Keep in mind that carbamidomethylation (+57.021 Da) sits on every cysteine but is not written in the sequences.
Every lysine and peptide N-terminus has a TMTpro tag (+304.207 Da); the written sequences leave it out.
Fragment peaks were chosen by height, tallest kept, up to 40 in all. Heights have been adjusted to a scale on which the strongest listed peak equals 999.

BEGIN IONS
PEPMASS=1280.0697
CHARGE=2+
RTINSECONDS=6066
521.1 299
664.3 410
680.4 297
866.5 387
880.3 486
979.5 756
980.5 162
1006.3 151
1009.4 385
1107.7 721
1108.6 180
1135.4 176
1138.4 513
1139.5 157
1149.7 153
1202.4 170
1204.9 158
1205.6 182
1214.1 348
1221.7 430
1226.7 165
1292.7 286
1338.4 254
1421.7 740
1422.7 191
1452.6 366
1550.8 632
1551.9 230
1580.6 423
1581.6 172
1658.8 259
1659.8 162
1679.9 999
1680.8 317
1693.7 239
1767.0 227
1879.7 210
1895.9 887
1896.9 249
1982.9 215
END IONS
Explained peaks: y6 664.3, y8 +SE 880.3, y9 +E 1009.4, y10 +E 1138.4, y12 +AE 1338.4, y13 +N 1452.6, y14 +Q 1580.6, y15 +L 1693.7, y16 +W 1879.7, b3 +FVE 680.4, b4 +W 866.5, b5 +L 979.5, b6 +Q 1107.7, b7 +N 1221.7, b8 +A 1292.7, b9 +E 1421.7, b10 +E 1550.8, b11 +E 1679.9, b12 +S 1767.0, b13 +E 1895.9, b14 +S 1982.9, b5 M+1 980.5, b6 M+1 1108.6, y10 M+1 1139.5, b9 M+1 1422.7, b10 M+1 1551.9, y14 M+1 1581.6, b11 M+1 1680.8, b13 M+1 1896.9
Candidate: FVEWLQNAEEESESEGEEN 99%
Molecular formula: C103[13C]7H160N24[15N]2O44 | Intensity explained: 84% | Organism: Homo sapiens | Residues whose order the peaks leave open: F1-E3, E15-N19

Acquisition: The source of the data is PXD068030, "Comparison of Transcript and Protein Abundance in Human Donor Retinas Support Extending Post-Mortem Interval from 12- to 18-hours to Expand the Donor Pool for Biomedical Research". Species sampled: Homo sapiens. The sample: material: retina (macular punch inferior to fovea); mixed in multiplex: post-mortem interval 12 h and 18 h, 7 donors; fraction: high pH fraction 22% acetonitrile. Proteins were digested with trypsin. The mass spectrometer used was Orbitrap Eclipse, with CID as the fragmentation method. Fragment tolerance: 0.5 m/z.